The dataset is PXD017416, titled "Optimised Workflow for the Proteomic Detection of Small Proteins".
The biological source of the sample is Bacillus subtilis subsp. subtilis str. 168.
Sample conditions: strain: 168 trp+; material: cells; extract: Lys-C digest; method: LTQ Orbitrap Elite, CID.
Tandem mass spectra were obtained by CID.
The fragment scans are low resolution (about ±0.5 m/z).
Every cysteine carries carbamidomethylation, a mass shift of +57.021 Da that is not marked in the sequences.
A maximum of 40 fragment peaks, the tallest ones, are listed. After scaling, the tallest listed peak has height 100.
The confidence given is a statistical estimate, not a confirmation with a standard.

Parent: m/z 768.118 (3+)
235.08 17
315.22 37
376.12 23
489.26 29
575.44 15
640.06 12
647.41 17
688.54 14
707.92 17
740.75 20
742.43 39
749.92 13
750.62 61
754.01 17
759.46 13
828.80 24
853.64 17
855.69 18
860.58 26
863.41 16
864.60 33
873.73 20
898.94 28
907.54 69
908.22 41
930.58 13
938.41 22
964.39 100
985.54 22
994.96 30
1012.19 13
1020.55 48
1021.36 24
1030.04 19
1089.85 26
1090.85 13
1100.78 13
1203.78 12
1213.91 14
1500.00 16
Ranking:
1. DFLIGTLIGGIIGATTALFLAPK, probability 0.99
Elemental formula: C110H180N24O29
Calculated monoisotopic mass: 2301.3348 Da
Cleavages seen: 15 of 22
Measured neutral mass: 2301.332 Da
Marked peaks: a2 at 235.08, y3 at 315.22, b3 at 376.12, b4 at 489.26, y5 at 575.44, b6 at 647.41, y6 at 688.54, b7-H2O or y7-NH3 at 742.43, y7 at 759.46, y17++ at 828.80, b18-H2O++ or b8-H2O at 855.69, y8 at 860.58, b18++ at 864.60, b8 at 873.73, y19++ at 907.54, b9 at 930.58, b19++ at 938.41, y20++ at 964.39, b20-H2O++ at 985.54, b20++ at 994.96, y21++ at 1020.55, b21++ at 1030.04, y11 at 1089.85, y11 13C at 1090.85, b11 at 1100.78, b12 at 1213.91